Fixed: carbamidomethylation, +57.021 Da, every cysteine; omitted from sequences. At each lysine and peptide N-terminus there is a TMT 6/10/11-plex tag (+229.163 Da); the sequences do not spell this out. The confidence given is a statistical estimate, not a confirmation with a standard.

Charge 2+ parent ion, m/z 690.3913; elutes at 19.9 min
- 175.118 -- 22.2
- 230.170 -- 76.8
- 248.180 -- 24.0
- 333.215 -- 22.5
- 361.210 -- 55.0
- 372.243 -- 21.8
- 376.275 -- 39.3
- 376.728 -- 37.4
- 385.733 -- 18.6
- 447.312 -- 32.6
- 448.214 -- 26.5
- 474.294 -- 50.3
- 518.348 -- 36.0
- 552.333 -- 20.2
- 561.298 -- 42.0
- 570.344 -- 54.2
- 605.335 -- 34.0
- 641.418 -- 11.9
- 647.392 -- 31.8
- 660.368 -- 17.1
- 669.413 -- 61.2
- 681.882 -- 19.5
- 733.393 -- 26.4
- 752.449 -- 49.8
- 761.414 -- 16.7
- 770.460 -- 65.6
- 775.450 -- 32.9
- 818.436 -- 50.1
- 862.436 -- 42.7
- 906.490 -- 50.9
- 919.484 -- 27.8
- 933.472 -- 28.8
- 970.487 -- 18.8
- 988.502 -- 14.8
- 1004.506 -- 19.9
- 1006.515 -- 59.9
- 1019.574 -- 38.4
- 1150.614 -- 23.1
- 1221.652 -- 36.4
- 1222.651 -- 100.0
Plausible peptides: {"MLMQEAAK": 0.99}
Mods: only the fixed ones; Theoretical neutral mass: 1378.7718 Da; Explained intensity: 44%; Backbone bonds with an ion: 7 of 7; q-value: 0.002; From protein: 6-phosphogluconate dehydrogenase, decarboxylating (CTHT_0060270, G0SEZ8); Location: 378-385; Peptide ends: one end was not made by the enzyme; Order not fixed by the main ion series: none
Peaks accounted for: 230.170 = cleaved tag, 333.215 = a(1), 361.210 = b(1), 376.275 = y(1), 447.312 = y(2), 474.294 = b(2), 518.348 = y(3), 605.335 = b(3), 647.392 = y(4), 681.882 = parent-NH3++, 733.393 = b(4), 775.450 = y(5), 862.436 = b(5), 906.490 = y(6), 933.472 = b(6), 1004.506 = b(7), 1019.574 = y(7)

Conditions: Taxon: Thermochaetoides thermophila. Recorded for this sample: strain: CGMCC 3.17990; material: mycelium; medium: CCM medium; time: 3 days growth; temperature: 30, 50 and 55 °C mixed in one TMT set; fraction: 10. Proteolysis: trypsin. Which instrument and fragmentation? Q Exactive Plus and HCD.